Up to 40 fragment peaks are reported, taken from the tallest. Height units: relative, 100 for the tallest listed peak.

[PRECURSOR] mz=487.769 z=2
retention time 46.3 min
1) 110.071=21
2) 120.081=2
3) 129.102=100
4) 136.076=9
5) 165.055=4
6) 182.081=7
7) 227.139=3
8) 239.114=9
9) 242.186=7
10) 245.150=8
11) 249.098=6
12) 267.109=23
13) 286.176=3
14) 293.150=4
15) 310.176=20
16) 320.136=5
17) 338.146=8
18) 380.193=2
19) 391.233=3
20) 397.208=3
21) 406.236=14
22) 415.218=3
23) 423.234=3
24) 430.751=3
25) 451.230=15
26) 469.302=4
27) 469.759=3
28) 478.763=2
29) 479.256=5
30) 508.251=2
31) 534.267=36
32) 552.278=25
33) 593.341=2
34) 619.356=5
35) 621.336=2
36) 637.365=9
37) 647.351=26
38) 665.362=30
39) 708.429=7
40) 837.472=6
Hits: {"HEALTLKY": "firm"}
Modifications: none; Calculated mass: 973.5233 Da; Bond coverage: 7 of 7; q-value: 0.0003; Protein: Signal recognition particle receptor subunit alpha (SRPRA, P08240); Residues: 49-56; Species: Homo sapiens; Measured neutral mass: 973.523 Da
Assignments: 182.081 -> y1+, 310.176 -> y2+, 708.429 -> y6+, 837.472 -> y7+, 267.109 -> b2+, 338.146 -> b3+, 451.230 -> b4+, 552.278 -> b5+, 665.362 -> b6+, 293.150 -> y2-NH3+, 406.236 -> y3-NH3+, 249.098 -> b2-H2O+, 320.136 -> b3-H2O+, 534.267 -> b5-H2O+, 647.351 -> b6-H2O+, 239.114 -> a2+, 423.234 -> a4+, 637.365 -> a6+, 478.763 -> p-H2O++, 479.256 -> p-NH3++, 242.186 -> int. LK, 286.176 -> int. ALT, 415.218 -> int. EALT, 110.071 -> immonium H, 136.076 -> immonium Y

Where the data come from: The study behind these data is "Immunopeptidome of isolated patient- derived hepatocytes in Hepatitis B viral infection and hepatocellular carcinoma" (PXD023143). Source organism: Homo sapiens. There was no protease digestion in this experiment. Spectra were recorded on Orbitrap Fusion Lumos using HCD fragmentation.